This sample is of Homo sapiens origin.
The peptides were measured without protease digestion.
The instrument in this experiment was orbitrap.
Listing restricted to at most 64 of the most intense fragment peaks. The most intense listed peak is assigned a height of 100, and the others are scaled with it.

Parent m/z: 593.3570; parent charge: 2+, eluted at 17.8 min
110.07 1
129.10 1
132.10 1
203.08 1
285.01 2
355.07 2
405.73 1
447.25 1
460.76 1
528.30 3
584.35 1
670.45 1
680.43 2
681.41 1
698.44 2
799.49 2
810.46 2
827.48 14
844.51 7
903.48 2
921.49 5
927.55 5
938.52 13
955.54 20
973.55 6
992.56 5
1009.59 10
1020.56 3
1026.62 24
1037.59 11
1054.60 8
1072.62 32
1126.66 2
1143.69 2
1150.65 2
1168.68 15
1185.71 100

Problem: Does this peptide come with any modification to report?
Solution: No, none to report.

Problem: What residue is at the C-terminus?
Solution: L/I, that is, leucine or isoleucine.

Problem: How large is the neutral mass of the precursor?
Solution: Evaluating 2 × (m/z − 1.00728) gives 1184.699 Da.

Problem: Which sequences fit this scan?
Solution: {"RRKKEEQVI": 0.99}

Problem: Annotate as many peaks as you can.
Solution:
* 132.10 = y1+
* 405.73 = b6-NH3++
* 584.35 = precursor-H2O++
* 670.45 = a5+
* 680.43 = b5-H2O+
* 681.41 = b5-NH3+
* 698.44 = b5+
* 799.49 = a6+
* 810.46 = b6-NH3+
* 827.48 = b6+
* 927.55 = a7+
* 938.52 = b7-NH3+
* 955.54 = b7+
* 1037.59 = b8-NH3+
* 1185.71 = precursor+